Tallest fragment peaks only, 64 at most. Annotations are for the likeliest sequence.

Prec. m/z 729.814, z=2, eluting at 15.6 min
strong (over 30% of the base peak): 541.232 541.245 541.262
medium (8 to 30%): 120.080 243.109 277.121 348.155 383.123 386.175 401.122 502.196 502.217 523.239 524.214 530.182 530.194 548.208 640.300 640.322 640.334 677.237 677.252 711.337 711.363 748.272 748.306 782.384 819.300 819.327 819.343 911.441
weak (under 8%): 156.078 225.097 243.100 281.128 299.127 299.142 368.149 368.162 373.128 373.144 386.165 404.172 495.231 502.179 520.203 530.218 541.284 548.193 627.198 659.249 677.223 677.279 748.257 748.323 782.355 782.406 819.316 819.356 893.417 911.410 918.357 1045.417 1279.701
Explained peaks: 156.078 y1 +H | 243.109 y2 +S | 541.232 y5 +PSN | 640.300 y6 +V | 711.337 y7 +A | 782.384 y8 +A | 911.410 y9 +E | 401.122 b4 | 548.193 b5 +F | 677.237 b6 +E | 748.272 b7 +A | 819.316 b8 +A | 225.097 y2-18 | 524.214 y5-17 | 893.417 y9-18 | 383.123 b4-18 | 530.194 b5-18 | 520.203 a5 | 348.155 internal FEA | 386.165 internal PSNS | 120.080 imm. F
Call: [-17.0265]-QSDSFEAAVPSNSH
Assignment confidence: 99%
Mods: cyclisation to pyroglutamate on the N-terminus
Chemical formula: C61H87N17O25
Share of listed intensity explained: 41%
Cleavages seen: 8 of 13
Source protein: CD226 antigen (CD226, Q15762)
Measured neutral mass: 1457.613 Da
Residues the ladder does not order: Q1-S4, P10-N12

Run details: Species of origin: Homo sapiens. Protease digestion: not performed. Acquisition instrument: TripleTOF 5600.